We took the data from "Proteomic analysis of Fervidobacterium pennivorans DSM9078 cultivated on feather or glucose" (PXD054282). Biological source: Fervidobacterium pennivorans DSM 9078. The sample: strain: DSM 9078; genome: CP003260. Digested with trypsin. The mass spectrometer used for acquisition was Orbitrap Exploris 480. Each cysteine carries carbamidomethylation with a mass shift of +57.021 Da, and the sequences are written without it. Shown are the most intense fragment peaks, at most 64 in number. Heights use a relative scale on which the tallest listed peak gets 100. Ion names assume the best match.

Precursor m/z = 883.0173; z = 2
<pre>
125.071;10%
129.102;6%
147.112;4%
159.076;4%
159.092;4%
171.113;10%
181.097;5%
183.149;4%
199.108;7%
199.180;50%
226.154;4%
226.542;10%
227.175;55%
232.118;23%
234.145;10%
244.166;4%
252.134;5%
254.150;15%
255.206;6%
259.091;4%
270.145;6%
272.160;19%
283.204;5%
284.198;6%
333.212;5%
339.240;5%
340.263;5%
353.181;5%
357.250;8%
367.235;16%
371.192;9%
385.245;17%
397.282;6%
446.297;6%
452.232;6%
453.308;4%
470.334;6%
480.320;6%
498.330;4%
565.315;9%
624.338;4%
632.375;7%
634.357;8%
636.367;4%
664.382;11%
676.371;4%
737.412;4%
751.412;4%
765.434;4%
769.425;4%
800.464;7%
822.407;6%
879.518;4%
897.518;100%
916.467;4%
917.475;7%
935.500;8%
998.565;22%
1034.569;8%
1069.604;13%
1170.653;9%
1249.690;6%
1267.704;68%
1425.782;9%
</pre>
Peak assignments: 147.11 y1+ +K; 234.15 y2+ +S; 333.21 y3+ +V; 446.30 y4+ +L; 632.38 y5+ +W; 800.46 y7+ +PA; 897.52 y8+ +P; 998.57 y9+ +T; 1069.60 y10+ +A; 1170.65 y11+ +T; 1267.70 y12+ +P; 634.36 y12++; 1425.78 y14+ +GT; 227.18 b2+ +II; 340.26 b3+ +L; 397.28 b4+ +G; 498.33 b5+ +T; 129.10 y1-H2O+; 879.52 y8-H2O+; 1249.69 y12-H2O+; 676.37 y13-NH3++; 480.32 b5-H2O+; 199.18 a2+; 470.33 a5+; 159.08 int(GT); 171.11 int(LG); 181.10 int(TP-H2O); 199.11 int(TP); 252.13 int(PTA-H2O); 254.15 int(LGT-H2O); 270.15 int(PTA); 272.16 int(LGT); 284.20 int(ILG); 371.19 int(TPTA); 385.25 int(ILGT); 452.23 int(PPAW); 565.32 int(PPAWL); 664.38 int(PPAWLV); 159.09 immonium W
ID: IILGTPTATPPAWLVSK (0.99)
Mods: none; Formula: C84H137N19O22; Bonds covered: 14 of 16; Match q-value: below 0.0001; Taxon: Fervidobacterium pennivorans; Residues whose order the peaks leave open: P11-A12